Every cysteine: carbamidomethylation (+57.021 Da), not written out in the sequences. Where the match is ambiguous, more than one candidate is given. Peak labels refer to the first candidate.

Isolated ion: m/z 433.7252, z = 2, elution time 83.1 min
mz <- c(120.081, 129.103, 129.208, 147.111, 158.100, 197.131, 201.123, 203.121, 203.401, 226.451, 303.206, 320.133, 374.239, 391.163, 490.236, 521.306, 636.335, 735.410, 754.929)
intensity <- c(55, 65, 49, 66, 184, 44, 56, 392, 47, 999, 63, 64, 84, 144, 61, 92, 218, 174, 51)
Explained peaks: y1 +K 147.111 | y3 +GV 303.206 | y4 +A 374.239 | y5 +F 521.306 | y6 +D 636.335 | y7 +V 735.410 | y1-H2O 129.103 | a2 203.121 | int. DFAG 391.163 | imm. F 120.081
Peptide: MVDFAGVK
Chance of being right: 99%
Lower-ranked matches: -
Calculated monoisotopic mass: 865.4368 Da; Precursor mass error: -1.1 ppm; Matched intensity: 47%; Backbone bonds with an ion: 6 of 7; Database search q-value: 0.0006; Source protein: Catechol O-methyltransferase (COMT, P21964); Position in protein: 152-159; Species: Homo sapiens; Order taken from the database: G6-V7

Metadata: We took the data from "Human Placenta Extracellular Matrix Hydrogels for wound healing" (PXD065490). Source organism: Homo sapiens. Digested with trypsin. MS/MS acquired on Orbitrap Exploris 480.